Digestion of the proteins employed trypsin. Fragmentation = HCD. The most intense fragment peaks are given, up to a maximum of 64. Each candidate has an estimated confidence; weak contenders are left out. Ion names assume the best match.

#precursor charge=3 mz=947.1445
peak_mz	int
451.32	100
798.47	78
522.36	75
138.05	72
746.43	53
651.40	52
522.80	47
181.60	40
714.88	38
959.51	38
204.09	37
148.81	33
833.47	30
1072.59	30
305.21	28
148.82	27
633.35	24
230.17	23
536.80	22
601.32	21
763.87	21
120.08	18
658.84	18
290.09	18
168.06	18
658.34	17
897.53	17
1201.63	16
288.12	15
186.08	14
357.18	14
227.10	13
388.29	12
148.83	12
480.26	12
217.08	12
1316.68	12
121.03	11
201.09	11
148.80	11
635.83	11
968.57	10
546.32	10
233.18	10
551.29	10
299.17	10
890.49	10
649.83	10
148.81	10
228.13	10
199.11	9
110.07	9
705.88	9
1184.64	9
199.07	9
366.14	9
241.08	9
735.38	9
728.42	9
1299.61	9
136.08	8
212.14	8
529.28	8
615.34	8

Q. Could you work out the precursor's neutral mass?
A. 2838.412 Da, from (m/z − 1.00728) × 3.

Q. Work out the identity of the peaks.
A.
| m/z | ion |
|---|---|
| 451.32 | y1 +K[+304.2071] |
| 522.36 | y2 +A |
| 651.40 | y3 +E |
| 798.47 | y4 +F |
| 897.53 | y5 +V |
| 968.57 | y6 +A |
| 1184.64 | y8 +SE |
| 546.32 | b3 +[+304.2071]-PGS |
| 633.35 | b4 +S |
| 746.43 | b5 +L |
| 833.47 | b6 +S |
| 890.49 | b7 +G |
| 1299.61 | b10 +S[+79.9663]IE |
| 615.34 | b4-18 |
| 728.42 | b5-18 |
| 959.51 | b8-98 |
| 1072.59 | b9-98 |
| 1201.63 | b10-98 |
| 199.07 | internal ES-18 |
| 201.09 | internal EA |
| 217.08 | internal ES |
| 228.13 | internal NL |
| 288.12 | internal SEA |
| 357.18 | internal IEN |
| 120.08 | imm(F) |
| 305.21 | intact tag |

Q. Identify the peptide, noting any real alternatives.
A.
- [+304.2071]-PGSSLSGS[+79.9663]IENLESEAVFEAK[+304.2071] (confidence 99%)